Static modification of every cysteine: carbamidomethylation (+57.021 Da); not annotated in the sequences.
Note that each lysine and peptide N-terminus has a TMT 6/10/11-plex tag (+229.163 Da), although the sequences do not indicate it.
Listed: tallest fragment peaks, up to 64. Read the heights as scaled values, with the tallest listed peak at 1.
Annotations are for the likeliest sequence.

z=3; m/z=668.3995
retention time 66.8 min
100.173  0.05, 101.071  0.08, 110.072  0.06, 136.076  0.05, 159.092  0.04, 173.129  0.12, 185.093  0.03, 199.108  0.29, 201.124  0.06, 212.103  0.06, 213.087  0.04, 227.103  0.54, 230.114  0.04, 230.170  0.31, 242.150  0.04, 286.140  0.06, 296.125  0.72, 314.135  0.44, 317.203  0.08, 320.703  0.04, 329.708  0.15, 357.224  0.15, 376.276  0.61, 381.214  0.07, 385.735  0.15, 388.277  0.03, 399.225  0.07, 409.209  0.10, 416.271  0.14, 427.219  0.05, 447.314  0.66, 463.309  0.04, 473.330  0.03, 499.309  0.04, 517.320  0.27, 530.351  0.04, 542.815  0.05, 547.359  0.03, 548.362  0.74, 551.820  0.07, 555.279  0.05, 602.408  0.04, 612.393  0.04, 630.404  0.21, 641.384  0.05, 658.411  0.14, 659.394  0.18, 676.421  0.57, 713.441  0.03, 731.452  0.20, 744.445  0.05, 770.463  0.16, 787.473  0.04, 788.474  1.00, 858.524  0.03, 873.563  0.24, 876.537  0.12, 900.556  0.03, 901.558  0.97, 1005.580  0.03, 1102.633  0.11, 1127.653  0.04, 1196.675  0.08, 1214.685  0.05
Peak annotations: 376.276 is y1 | 447.314 is y2 | 548.362 is y3 | 676.421 is y4 | 876.537 is y6 | 1005.580 is y7 | 1102.633 is y8 | 551.820 is y8++ | 317.203 is b1 | 416.271 is b2 | 517.320 is b3 | 630.404 is b4 | 731.452 is b5 | 788.474 is b6 | 901.558 is b7 | 1127.653 is b9 | 1214.685 is b10 | 530.351 is y3-H2O | 658.411 is y4-H2O | 659.394 is y4-NH3 | 329.708 is y4-H2O++ | 858.524 is y6-H2O | 542.815 is y8-H2O++ | 499.309 is b3-H2O | 612.393 is b4-H2O | 713.441 is b5-H2O | 770.463 is b6-H2O | 1196.675 is b10-H2O | 388.277 is a2 | 602.408 is a4 | 873.563 is a7 | 173.129 is int. VT-CO | 199.108 is int. PE-CO | 201.124 is int. VT | 212.103 is int. QT-H2O | 227.103 is int. PE | 230.114 is int. QT | 242.150 is int. IQ | 296.125 is int. PES-H2O | 314.135 is int. PES | 427.219 is int. LPES | 555.279 is int. PESIQ | 101.071 is immonium Q | 230.170 is intact tag
Suggested sequence: SVTLTGLPESIQTAK, 0.99
Modified residues: only the fixed ones
Molecular formula: C83[13C]8H157N19[15N]2O28
Error: +2.5 ppm
Bond coverage: 14 of 14
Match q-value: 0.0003
Protein match: Far upstream element (FUSE) binding protein 1 (FUBP1, I3KPU6)
Species: Oreochromis niloticus
Neutral mass: 2002.177 Da

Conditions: This one is from Oreochromis niloticus niloticus. Experimental condition: fraction: 5. Protein cleavage by trypsin. Instrument: Q Exactive (fragmentation by HCD).